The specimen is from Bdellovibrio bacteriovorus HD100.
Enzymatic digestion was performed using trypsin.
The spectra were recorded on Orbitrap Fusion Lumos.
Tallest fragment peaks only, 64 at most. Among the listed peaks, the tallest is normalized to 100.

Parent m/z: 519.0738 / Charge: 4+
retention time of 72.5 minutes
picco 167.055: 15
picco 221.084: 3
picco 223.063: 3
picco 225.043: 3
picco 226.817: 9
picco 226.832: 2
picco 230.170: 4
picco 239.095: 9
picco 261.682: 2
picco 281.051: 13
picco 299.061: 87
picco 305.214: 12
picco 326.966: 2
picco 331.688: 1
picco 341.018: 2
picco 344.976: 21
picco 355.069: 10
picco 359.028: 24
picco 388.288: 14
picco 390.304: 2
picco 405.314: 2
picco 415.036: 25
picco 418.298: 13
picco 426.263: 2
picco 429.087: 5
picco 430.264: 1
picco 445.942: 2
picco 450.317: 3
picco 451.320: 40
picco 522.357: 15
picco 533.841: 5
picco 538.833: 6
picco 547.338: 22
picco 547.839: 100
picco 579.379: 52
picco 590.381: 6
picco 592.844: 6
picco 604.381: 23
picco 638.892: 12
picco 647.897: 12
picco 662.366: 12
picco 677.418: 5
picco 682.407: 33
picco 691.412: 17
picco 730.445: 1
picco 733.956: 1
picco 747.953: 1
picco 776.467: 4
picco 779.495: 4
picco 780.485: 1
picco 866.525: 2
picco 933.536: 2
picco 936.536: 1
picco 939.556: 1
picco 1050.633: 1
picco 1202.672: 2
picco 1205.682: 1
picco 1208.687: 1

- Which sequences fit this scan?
  [TMTpro]-LEDK[TMTpro]LSSLGAK[TMTpro] (0.99)

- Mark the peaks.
  b4++ = 547.839, y3 = 579.379, y1 = 451.320, b7-H2O++ = 682.407, b5++ = 604.381, b2 = 547.338, b7++ = 691.412, y2 = 522.357, b1 = 418.298, b6-H2O++ = 638.892, whole tag = 305.214, b6++ = 647.897, b3 = 662.366, b4-H2O++ = 538.833, y5 = 779.495, b9++ = 776.467, y2++ = 261.682, y6 = 866.525, a1 = 390.304, b8++ = 747.953

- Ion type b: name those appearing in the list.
  b1, b2, b3, b4, b5, b6, b7, b8 and b9.